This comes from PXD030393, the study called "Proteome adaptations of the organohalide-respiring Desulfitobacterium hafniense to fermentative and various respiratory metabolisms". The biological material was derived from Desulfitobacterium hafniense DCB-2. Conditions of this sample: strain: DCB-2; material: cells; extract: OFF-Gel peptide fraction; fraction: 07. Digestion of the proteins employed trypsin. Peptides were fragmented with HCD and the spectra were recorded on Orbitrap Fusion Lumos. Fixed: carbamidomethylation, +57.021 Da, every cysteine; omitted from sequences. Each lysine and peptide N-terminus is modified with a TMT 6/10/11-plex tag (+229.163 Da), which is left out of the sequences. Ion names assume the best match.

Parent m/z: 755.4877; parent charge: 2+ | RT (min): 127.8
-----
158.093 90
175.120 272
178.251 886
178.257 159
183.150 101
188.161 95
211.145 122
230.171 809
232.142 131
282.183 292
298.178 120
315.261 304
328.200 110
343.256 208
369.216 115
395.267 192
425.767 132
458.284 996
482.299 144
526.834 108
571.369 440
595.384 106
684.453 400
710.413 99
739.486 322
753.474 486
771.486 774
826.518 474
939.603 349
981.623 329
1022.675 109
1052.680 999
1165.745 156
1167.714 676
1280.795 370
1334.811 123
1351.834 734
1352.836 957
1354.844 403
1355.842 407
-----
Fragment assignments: 175.120: y1 | 232.142: y2 | 739.486: y7 | 826.518: y8 | 939.603: y9 | 1052.680: y10 | 1167.714: y11 | 343.256: b1 | 458.284: b2 | 571.369: b3 | 684.453: b4 | 771.486: b5 | 981.623: b7 | 1165.745: b9 | 158.093: y1-NH3 | 328.200: y3-NH3 | 753.474: b5-H2O | 315.261: a1 | 183.150: internal PL-CO | 211.145: internal PL | 282.183: internal PLA | 298.178: internal LSP | 369.216: internal SPLA | 395.267: internal PLAI | 230.171: whole tag
Shortlist:
1) LDLLSPLAILGR: 99%
Mods: only the fixed ones
Formula: C67[13C]4H125N16[15N]O18
Error: +7.6 ppm
Matched intensity: 66%
Cleavages seen: 9 of 11
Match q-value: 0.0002
Protein's organism: Desulfitobacterium hafniense
Precursor neutral mass: 1508.961 Da